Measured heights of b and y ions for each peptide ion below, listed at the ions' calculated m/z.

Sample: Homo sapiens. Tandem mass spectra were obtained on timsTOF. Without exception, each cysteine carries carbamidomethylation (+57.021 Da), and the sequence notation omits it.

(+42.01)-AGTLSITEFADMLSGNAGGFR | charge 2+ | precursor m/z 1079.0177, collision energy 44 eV
379.2088 (72.3) = y3
436.2303 (66.4) = y4
472.2402 (73.9) = b5
507.2674 (51.3) = y5
585.3243 (84.0) = b6
621.3104 (100.0) = y6
678.3318 (51.3) = y7
686.3719 (33.6) = b7
765.3638 (42.0) = y8
815.4146 (47.1) = b8
878.4479 (74.8) = y9
962.4829 (88.2) = b9
1009.4884 (50.4) = y10
1033.5200 (26.0) = b10
1124.5153 (35.3) = y11
1148.5470 (21.9) = b11
1195.5525 (63.0) = y12
1279.5875 (58.0) = b12
1342.6208 (45.4) = y13
1392.6715 (29.4) = b13
1471.6635 (28.6) = y14
1572.7111 (34.4) = y15

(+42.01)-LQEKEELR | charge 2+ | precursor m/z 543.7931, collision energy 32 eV
284.1605 (69.3) = b2
288.2030 (86.0) = y2
413.2031 (58.0) = b3
417.2456 (61.3) = y3
546.2882 (78.7) = y4
674.3832 (67.3) = y5
799.3832 (42.7) = b6
803.4258 (100.0) = y6
912.4673 (57.3) = b7
931.4843 (34.0) = y7

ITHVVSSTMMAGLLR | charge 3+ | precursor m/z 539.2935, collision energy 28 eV
275.6710 (52.2) = b5²⁺
288.2030 (26.8) = y2
401.2871 (55.8) = y3
451.2664 (40.6) = b4
458.3085 (100.0) = y4
478.7471 (41.5) = b9²⁺
529.3456 (38.4) = y5
544.2674 (41.1) = b10²⁺
550.3348 (53.6) = b5
583.3070 (53.6) = y11²⁺
637.3668 (48.7) = b6
660.3862 (75.4) = y6
724.3988 (22.3) = b7
791.4266 (17.4) = y7
825.4465 (42.0) = b8
892.4743 (22.3) = y8
956.4870 (18.8) = b9
1087.5275 (23.7) = b10

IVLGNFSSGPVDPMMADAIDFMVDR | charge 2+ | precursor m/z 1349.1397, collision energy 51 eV
497.3082 (49.5) = b5
644.3766 (36.2) = b6
667.3232 (63.8) = y5
731.4086 (60.9) = b7
782.3502 (48.6) = y6
818.4407 (68.6) = b8
875.4622 (91.4) = b9
895.4342 (23.8) = y7
966.4713 (35.2) = y8
1071.5834 (67.6) = b11
1081.4983 (61.9) = y9
1186.6102 (98.1) = b12
1283.5759 (80.0) = y11
1283.6631 (36.2) = b13
1511.6691 (100.0) = y13

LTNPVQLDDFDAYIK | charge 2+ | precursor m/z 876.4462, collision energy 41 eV
329.1819 (64.9) = b3
423.2602 (84.6) = y3
426.2347 (95.7) = b4
525.3031 (77.8) = b5
609.3243 (100.0) = y5
653.3617 (53.0) = b6
986.4465 (44.4) = y8
1099.5306 (24.8) = y9
1227.5892 (35.0) = y10
1329.6321 (65.8) = b12
1537.7533 (33.3) = y13